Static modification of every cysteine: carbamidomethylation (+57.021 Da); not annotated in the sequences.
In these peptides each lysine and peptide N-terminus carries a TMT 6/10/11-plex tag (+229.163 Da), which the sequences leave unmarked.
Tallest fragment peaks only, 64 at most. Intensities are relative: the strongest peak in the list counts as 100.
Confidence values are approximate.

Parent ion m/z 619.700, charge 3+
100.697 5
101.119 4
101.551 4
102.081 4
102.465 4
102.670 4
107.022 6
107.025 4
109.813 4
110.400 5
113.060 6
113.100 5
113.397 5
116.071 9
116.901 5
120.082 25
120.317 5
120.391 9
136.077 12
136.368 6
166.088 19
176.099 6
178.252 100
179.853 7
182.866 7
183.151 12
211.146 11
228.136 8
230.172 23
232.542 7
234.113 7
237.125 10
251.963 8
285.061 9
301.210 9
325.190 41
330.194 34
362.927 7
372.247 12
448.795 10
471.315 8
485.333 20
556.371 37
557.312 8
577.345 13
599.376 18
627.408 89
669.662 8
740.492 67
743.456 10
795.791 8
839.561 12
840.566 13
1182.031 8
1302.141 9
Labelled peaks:
166.088 y1+
237.125 y2+
577.345 y5+
301.210 b1+
372.247 b2+
485.333 b3+
556.371 b4+
627.408 b5+
740.492 b6+
839.561 b7+
325.190 internal-PLN
120.082 imm. F
230.172 whole tag
840.566 b7+ isotope
Candidate sequences:
#1 AAIAALVGSAEPLNIAF: 0.99
Mods: only the fixed ones; Chemical formula: C83[13C]4H142N19[15N]O24; Theoretical neutral mass: 1856.0610 Da; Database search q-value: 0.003; Source protein: cysteine desulfurase (Dhaf_3910, B8FSD7); Location: 51-67; Protein's organism: Desulfitobacterium hafniense; Observed mass: 1856.078 Da; Termini: one end was not made by the enzyme; Residues whose order the peaks leave open: G8-P12, L13-I15

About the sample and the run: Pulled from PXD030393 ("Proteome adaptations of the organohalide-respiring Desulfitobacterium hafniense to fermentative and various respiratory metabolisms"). This one is from Desulfitobacterium hafniense DCB-2. The proteins were cleaved with trypsin. These are HCD spectra acquired on Orbitrap Fusion Lumos.